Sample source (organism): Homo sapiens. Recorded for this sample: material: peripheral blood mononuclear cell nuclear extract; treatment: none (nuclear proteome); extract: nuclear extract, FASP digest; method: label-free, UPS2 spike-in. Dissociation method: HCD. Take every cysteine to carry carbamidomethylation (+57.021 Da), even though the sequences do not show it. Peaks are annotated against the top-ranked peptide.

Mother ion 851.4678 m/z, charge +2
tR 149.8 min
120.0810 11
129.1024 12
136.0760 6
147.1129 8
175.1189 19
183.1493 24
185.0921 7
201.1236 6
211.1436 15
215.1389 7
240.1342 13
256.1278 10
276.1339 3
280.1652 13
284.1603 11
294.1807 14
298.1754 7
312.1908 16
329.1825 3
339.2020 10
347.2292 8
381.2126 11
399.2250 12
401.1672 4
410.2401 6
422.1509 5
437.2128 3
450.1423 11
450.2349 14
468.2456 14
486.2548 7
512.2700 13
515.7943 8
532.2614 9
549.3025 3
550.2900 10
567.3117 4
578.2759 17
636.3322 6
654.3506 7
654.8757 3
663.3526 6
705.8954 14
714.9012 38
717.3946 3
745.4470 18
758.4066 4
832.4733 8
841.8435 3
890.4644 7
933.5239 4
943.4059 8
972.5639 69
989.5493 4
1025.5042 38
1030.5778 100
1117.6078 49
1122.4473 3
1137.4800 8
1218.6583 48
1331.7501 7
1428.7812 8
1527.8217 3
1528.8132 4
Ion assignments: 147.1129 [y1], 347.2292 [y3], 745.4470 [y7], 832.4733 [y8], 933.5239 [y9], 1030.5778 [y10], 515.7943 [y10++], 1117.6078 [y11], 1218.6583 [y12], 1331.7501 [y13], 1428.7812 [y14], 714.9012 [y14++], 129.1024 [y1-H2O], 705.8954 [y14-H2O++], 256.1278 [b3-H2O], 567.3117 [b6-H2O], 654.3506 [b7-H2O], 183.1493 [internal PL-CO], 185.0921 [internal SP], 201.1236 [internal LS], 211.1436 [internal PL], 215.1389 [internal LT], 280.1652 [internal SPL-H2O], 294.1807 [internal PLT-H2O], 298.1754 [internal SPL], 312.1908 [internal PLT], 399.2250 [internal SPLT], 486.2548 [internal PSTLS]
Likeliest peptide: VSSPLTSPTSPSTLSLK 0.99
Mods: none | Molecular formula: C74H128N18O27 | Matched intensity: 56% | Bonds covered: 10 of 16 | From protein: Bridging integrator 2 (BIN2, Q9UBW5) | Location: 271-287 | Protein's organism: Homo sapiens